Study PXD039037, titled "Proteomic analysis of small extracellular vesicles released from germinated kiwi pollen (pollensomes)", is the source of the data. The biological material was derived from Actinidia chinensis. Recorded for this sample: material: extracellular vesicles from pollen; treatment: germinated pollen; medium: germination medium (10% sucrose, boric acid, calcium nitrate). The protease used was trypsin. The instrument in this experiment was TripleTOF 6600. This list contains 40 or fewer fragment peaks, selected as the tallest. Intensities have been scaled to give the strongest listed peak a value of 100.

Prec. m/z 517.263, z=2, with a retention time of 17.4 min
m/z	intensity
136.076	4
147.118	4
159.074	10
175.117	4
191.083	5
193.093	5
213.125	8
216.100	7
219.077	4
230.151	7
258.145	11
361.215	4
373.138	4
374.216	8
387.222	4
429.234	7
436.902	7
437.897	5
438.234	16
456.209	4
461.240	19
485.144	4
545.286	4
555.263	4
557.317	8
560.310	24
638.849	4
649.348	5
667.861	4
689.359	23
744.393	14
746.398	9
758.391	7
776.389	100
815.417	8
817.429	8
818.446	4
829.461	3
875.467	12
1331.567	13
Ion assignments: b2 = 159.074 | y1 = 175.117 | internal-SQ = 216.100 | a3 = 230.151 | b3 = 258.145 | y3 = 374.216 | y8-H2O++ = 429.234 | y8++ = 438.234 | b5-H2O = 456.209 | y4 = 461.240 | y5 = 560.310 | y6 = 689.359 | y7-H2O = 758.391 | y7 = 776.389 | y8 = 875.467
Putative peptide: SAVSEVSQAR
Posterior probability: 90%
Mods: none; Calculated mass: 1032.5200 Da; Intensity explained: 64%; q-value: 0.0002; Precursor neutral mass: 1032.511 Da; Residues whose order the peaks leave open: S1-A2, Q8-A9